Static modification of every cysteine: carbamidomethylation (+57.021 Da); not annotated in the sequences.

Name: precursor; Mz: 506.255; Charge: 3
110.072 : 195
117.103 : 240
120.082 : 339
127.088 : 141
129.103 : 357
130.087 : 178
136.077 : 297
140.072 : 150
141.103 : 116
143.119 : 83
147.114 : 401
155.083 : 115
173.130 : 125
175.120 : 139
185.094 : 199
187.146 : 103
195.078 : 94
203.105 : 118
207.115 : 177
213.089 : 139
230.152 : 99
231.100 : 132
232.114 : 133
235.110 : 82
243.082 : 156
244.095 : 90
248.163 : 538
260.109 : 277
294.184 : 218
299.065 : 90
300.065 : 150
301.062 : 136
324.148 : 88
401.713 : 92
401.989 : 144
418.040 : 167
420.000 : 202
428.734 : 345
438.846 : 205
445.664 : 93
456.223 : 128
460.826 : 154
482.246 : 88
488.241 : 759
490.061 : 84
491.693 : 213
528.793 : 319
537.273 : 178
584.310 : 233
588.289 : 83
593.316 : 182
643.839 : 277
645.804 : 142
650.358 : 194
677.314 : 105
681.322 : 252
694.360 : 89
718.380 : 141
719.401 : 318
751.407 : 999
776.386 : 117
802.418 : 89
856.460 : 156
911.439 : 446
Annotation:
110.072 immonium H
129.103 y1-H2O
130.087 y1-NH3
147.114 y1
203.105 a2
213.089 b2-H2O
231.100 b2
428.734 y8++
528.793 y10++
584.310 y11-H2O++
593.316 y11++
643.839 y12++
694.360 y13++
719.401 y7
856.460 y8
Putative IDs:
* ETTESLHGDISSLK [99%]
Backbone bonds with an ion: 7 of 13
Protein's organism: Homo sapiens
Observed mass: 1515.743 Da
Residues the ladder does not order: S5-L6, G8-L13

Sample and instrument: Biological source: Homo sapiens. The sample: strain: HEK293T; material: cells. The protein sample was treated with trypsin for digestion. Instrument = Orbitrap Fusion Lumos.